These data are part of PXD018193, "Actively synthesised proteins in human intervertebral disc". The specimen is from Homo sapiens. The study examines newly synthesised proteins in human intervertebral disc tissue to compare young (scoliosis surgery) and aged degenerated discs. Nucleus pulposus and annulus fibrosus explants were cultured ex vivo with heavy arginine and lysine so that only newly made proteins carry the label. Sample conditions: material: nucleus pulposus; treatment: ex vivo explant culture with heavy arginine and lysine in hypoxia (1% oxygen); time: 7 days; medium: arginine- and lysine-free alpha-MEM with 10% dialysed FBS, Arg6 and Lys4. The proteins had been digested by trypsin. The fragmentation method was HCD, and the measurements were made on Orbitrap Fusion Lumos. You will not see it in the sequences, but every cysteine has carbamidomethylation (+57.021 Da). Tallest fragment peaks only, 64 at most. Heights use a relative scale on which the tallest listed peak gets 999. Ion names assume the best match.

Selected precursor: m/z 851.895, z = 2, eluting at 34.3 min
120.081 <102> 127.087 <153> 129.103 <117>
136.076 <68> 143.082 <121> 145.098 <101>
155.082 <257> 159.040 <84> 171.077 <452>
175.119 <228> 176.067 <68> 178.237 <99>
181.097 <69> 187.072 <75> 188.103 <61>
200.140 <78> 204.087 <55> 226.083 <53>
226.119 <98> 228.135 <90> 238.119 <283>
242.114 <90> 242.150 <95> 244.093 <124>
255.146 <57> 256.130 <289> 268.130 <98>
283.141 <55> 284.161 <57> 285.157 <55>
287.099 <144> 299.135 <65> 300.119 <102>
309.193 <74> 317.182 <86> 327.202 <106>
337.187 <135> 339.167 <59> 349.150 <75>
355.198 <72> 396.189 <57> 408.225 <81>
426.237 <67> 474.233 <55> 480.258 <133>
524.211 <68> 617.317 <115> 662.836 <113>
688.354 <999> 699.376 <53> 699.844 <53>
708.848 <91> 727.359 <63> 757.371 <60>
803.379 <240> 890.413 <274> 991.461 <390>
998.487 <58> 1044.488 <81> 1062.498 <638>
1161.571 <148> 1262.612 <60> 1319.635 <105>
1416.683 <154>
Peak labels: 175.119: y1, 480.258: y4, 617.317: y5, 688.354: y6, 803.379: y7, 890.413: y8, 991.461: y9, 1062.498: y10, 1161.571: y11, 1262.612: y12, 1319.635: y13, 1416.683: y14, 708.848: y14 2+, 159.040: b1, 287.099: b2, 1044.488: y10-H2O, 699.844: y14-H2O 2+, 524.211: b5-H2O, 127.087: int(PG-CO), 155.082: int(PG), 187.072: int(DA), 226.119: int(QP), 238.119: int(PGT-H2O), 256.130: int(PGT), 283.141: int(QPG), 355.198: int(PGTV), 426.237: int(PGTVA), 120.081: F immonium
Best match: (carb)-DQPGTVATSDAHGTFR
Probability: 90%
PTMs: carbamylation on the N-terminus
Chemical formula: C70H107N23O27
Bonds covered: 13 of 15
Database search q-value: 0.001
Source protein: Cartilage intermediate layer protein 2 (CILP2, Q8IUL8)
Protein's organism: Homo sapiens
Precursor neutral mass: 1701.775 Da
Order not shown by the fragments: G13-F15